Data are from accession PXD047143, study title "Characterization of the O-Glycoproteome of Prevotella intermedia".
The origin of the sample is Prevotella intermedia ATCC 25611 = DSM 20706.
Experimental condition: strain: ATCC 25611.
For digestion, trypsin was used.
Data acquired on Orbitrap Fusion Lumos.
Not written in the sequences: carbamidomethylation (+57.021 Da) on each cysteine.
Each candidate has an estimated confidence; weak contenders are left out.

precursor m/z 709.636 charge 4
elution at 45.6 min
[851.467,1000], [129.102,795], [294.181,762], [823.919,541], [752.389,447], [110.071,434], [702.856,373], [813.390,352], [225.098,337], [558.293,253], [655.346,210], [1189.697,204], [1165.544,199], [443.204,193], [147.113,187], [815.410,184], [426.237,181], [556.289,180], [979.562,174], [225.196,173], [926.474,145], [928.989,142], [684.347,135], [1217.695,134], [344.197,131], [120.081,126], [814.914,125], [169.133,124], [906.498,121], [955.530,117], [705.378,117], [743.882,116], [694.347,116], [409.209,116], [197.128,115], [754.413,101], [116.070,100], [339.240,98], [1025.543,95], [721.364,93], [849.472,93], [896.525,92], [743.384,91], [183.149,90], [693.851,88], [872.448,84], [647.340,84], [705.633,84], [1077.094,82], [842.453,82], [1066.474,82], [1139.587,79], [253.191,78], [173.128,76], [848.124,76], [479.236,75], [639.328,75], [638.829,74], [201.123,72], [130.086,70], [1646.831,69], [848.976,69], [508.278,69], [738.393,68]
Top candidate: HSAFLQEIVNHQVE(me)PIKPVFVDFK
Estimated confidence: very likely
Modified residues: methylation on E14; Molecular formula: C134H203N33O35; Intensity explained: 86%; Bond coverage: 21 of 23; Precursor neutral mass: 2834.515 Da
Labelled peaks: y1 = 147.113; y2 = 294.181; y3 = 409.209; y4 = 508.278; y5 = 655.346; y6 = 754.413; y7 = 851.467; y7++ = 426.237; y8 = 979.562; y10 = 1189.697; y14++ = 848.976; y16++ = 955.530; b2 = 225.098; b4 = 443.204; b5 = 556.289; b6 = 684.347; b7 = 813.390; b8 = 926.474; b9 = 1025.543; b10 = 1139.587; b11++ = 638.829; b12++ = 702.856; b13++ = 752.389; b14 = 1646.831; b14++ = 823.919; b15++ = 872.448; b16++ = 928.989; b22+++ = 848.124; y1-H2O = 129.102; y1-NH3 = 130.086; b12-H2O++ = 693.851; b12-NH3++ = 694.347; b13-H2O++ = 743.384; b13-NH3++ = 743.882; b14-H2O++ = 814.914; b14-NH3++ = 815.410; precursor-NH3++++ = 705.378; int. PV-CO = 169.133; int. PV = 197.128; int. PIK = 339.240; int. PVF = 344.197; int. VNHQ = 479.236; int. PVFVD = 558.293; imm(H) = 110.071; imm(F) = 120.081; b11++ M+1 = 639.328; precursor-NH3++++ M+1 = 705.633; y14++ M+1 = 849.472